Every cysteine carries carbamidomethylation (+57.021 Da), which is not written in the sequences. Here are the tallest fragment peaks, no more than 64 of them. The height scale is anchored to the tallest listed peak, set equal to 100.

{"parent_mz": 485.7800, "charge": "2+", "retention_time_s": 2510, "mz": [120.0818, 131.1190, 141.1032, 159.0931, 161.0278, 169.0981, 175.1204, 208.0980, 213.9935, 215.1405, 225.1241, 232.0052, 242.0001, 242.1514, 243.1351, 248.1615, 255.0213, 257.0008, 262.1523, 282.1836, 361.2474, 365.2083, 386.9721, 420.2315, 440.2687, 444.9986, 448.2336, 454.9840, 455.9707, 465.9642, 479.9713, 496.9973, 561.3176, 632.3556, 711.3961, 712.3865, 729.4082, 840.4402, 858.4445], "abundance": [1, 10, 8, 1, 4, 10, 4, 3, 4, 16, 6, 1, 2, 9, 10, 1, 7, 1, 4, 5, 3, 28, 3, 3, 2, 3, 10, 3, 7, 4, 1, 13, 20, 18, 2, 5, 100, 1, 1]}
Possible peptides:
- IQPALWSR	very high, 99%
Elemental formula: C45H71N13O11
Calculated mass: 969.5396 Da
Explained intensity: 70%
Bond coverage: 6 of 7
Source protein: Transcription factor ETV7 (ETV7, Q9Y603)
Organism: Homo sapiens
Order not fixed by the main ion series: I1-Q2
Ions assigned: 729.41 -> y6, 365.21 -> y6^2+, 561.32 -> y4, 632.36 -> y5, 169.10 -> int PA, 448.23 -> y3, 242.15 -> b2, 141.10 -> int PA-CO, 225.12 -> b2-NH3, 282.18 -> int PAL, 712.39 -> y6-NH3, 262.15 -> y2, 175.12 -> y1, 420.23 -> y7-H2O^2+, 711.40 -> y6-H2O, 840.44 -> y7-NH3, 159.09 -> W immonium

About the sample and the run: Organism of origin: Homo sapiens. Enzyme: trypsin. The peptide ions were fragmented by HCD.